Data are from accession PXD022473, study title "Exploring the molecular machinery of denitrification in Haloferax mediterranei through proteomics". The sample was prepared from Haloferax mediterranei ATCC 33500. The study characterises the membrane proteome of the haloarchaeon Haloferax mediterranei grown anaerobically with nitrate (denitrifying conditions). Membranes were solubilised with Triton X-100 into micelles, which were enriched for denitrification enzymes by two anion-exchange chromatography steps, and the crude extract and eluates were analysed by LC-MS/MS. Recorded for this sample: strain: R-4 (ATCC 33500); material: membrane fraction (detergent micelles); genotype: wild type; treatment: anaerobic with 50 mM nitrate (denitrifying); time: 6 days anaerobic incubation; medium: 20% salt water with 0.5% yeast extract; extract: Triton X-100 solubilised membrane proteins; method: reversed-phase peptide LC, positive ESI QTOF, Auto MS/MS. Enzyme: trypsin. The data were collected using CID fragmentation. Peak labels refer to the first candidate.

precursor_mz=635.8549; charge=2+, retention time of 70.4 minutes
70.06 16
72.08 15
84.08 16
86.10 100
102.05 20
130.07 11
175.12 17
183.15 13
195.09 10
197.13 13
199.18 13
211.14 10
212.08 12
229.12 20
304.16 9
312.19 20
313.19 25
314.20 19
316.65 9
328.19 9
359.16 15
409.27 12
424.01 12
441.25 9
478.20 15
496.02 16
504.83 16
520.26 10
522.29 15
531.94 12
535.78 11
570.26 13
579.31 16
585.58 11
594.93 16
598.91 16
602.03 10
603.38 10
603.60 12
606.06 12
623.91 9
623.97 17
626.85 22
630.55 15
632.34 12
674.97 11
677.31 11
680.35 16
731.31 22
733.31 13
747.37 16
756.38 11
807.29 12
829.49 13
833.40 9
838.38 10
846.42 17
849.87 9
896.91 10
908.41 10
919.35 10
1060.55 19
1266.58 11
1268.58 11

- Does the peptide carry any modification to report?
  Modifications to report: none.

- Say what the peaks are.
  * 175.12 = y1
* 632.34 = y6
* 747.37 = y7
* 846.42 = y8
* 1060.55 = y10
* 579.31 = y11²⁺
* 211.14 = b2
* 312.19 = b3
* 183.15 = a2
* 626.85 = p-H2O²⁺
* 314.20 = int. TLV
* 70.06 = immonium P
* 72.08 = immonium V
* 86.10 = immonium L/I

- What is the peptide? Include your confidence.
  {"LPTLVDDAISAR": "99%"}

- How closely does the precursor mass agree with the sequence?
  Using the theoretical m/z of 635.8537, one obtains an error of +1.9 ppm.

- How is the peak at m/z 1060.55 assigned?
  Ion y10 is the peak at m/z 1060.55: the last 10 residues (TLVDDAISAR), charge 1+.

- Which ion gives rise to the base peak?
  At m/z 86.10: immonium L/I, corresponding to the immonium ion of leucine or isoleucine.